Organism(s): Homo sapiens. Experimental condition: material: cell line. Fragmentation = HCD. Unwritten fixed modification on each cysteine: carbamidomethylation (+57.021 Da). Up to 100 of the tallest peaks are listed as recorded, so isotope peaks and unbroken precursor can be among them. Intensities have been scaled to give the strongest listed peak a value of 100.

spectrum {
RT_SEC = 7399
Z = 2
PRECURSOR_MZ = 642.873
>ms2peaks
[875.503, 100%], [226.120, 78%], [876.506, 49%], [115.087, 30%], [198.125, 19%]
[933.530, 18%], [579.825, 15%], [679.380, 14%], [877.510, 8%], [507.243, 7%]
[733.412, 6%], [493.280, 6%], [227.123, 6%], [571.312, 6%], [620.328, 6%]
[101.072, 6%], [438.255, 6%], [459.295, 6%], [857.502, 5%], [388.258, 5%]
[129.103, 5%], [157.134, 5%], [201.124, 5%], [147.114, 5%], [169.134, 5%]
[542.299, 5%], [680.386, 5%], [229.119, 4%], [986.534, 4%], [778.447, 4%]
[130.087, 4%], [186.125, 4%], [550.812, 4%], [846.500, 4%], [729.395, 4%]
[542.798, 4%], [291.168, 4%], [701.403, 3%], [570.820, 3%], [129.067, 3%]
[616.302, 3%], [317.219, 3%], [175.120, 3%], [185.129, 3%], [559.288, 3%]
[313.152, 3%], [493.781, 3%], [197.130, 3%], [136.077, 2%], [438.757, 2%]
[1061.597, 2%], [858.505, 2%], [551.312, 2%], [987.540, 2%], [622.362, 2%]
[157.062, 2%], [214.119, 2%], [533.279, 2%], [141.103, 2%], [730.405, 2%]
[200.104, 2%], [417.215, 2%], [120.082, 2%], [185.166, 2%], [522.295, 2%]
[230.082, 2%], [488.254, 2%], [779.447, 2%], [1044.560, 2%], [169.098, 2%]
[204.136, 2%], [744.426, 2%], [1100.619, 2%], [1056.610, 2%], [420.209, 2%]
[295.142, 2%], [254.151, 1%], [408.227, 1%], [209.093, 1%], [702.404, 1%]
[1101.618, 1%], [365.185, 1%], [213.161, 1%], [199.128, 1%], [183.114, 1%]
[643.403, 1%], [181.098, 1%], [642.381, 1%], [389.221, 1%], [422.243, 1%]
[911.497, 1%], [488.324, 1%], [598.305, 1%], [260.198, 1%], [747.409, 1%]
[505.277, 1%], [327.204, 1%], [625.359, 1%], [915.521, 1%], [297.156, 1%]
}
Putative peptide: IAPQPVGYAAGLK
Estimated probability: 0.99
Mods: none
Backbone bonds with an ion: 10 of 12
Protein match: Protein PRRC1 (PRRC1, Q96M27)
Residues: 295-307
Order taken from the database: I1-A2, P3-Q4
Ion assignments: 101.072 (immonium Q), 129.103 (y1-18), 130.087 (y1-17), 136.077 (immonium Y), 147.114 (y1), 157.134 (a2), 185.129 (b2), 200.104 (internal AAG), 254.151 (internal PVG), 260.198 (y2), 297.156 (internal APQ), 317.219 (y3), 388.258 (y4), 417.215 (internal PVGY), 422.243 (internal PQPV), 438.255 (y9^2), 438.757 (y9^2 isotope), 459.295 (y5), 488.254 (internal PVGYA), 542.299 (y11-17^2), 542.798 (y11-17^2 isotope), 550.812 (y11^2), 551.312 (y11^2 isotope), 559.288 (internal PVGYAA), 622.362 (y6), 679.380 (y7), 680.386 (y7 isotope), 778.447 (y8), 779.447 (y8 isotope), 875.503 (y9), 876.506 (y9 isotope), 877.510 (y9 2nd isotope), 986.534 (y10-17), 987.540 (y10-17 isotope), 1100.619 (y11), 1101.618 (y11 isotope)